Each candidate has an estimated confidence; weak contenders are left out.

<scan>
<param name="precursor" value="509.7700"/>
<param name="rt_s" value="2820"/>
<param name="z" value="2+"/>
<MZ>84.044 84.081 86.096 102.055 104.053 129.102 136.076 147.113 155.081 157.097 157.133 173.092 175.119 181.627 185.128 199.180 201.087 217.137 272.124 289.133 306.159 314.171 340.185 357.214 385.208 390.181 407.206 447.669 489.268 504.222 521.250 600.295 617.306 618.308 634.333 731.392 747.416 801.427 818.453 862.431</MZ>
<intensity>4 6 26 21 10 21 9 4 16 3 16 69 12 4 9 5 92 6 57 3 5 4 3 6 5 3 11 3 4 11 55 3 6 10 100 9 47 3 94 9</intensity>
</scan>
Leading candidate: AEALLNTMR (high, 99%)
Calculated monoisotopic mass: 1017.5277 Da
Intensity explained: 85%
Bonds covered: 7 of 8
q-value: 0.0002
Residues whose order the peaks leave open: A1-E2
Identified fragments: 175.12 -> y1 | 306.16 -> y2 | 407.21 -> y3 | 521.25 -> y4 | 634.33 -> y5 | 747.42 -> y6 | 818.45 -> y7 | 201.09 -> b2 | 272.12 -> b3 | 385.21 -> b4 | 289.13 -> y2-NH3 | 390.18 -> y3-NH3 | 504.22 -> y4-NH3 | 617.31 -> y5-NH3 | 801.43 -> y7-NH3 | 173.09 -> a2 | 357.21 -> a4 | 157.13 -> AL-CO internal | 185.13 -> AL internal | 314.17 -> EAL internal | 84.04 -> imm. E-H2O | 86.10 -> imm. L/I | 102.06 -> imm. E | 104.05 -> imm. M

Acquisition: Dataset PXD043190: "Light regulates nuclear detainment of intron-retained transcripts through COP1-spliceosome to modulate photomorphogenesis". Sample from Arabidopsis thaliana. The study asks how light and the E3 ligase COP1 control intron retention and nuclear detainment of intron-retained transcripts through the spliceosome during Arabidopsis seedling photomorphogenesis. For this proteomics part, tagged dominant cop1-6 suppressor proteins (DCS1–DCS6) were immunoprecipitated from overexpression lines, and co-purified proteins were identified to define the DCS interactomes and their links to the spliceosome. Recorded for this sample: genotype: DCS3 overexpression (HA tag); treatment: immunoprecipitation bait DCS3 (HA tag). Protease: trypsin. Acquisition: HCD on Orbitrap Fusion.